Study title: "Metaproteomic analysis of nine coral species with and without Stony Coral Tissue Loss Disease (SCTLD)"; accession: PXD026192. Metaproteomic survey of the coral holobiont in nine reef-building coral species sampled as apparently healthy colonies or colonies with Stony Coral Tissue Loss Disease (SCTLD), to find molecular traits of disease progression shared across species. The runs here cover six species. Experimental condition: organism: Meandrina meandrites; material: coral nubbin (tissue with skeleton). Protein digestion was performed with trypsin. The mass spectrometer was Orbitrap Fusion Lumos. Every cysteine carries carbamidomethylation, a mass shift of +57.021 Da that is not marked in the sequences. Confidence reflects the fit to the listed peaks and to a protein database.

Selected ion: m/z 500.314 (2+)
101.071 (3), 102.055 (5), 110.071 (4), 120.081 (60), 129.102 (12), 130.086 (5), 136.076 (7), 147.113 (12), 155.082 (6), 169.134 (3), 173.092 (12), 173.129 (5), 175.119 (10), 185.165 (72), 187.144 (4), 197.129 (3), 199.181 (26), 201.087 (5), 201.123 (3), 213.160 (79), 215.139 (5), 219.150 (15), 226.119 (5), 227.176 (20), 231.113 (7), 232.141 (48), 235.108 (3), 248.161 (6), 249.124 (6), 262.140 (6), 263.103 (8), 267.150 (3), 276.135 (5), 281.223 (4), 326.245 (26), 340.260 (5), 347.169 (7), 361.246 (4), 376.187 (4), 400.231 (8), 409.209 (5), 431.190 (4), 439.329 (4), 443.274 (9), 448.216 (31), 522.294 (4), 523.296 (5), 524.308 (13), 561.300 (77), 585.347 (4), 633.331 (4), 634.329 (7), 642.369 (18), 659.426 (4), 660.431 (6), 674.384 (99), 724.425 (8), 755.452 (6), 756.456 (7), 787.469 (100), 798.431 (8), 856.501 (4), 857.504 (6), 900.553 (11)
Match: VLILITDGR
How sure: possible
Next best: VLIILTDGR (possible)
I/L variants: identical fragment masses.
Precursor neutral mass: 998.613 Da
Matched peaks (first sequence):
- y1, 175.12
- a2, 185.17
- internal-IT-CO, 187.14
- internal-IT-H2O, 197.13
- internal-LI-CO, 199.18
- b2, 213.16
- internal-IT, 215.14
- internal-LI, 227.18
- y2, 232.14
- b3, 326.25
- internal-LIL, 340.26
- y3, 347.17
- y4-NH3, 431.19
- b4, 439.33
- y4, 448.22
- y5, 561.30
- y6, 674.38
- y7, 787.47
- y8, 900.55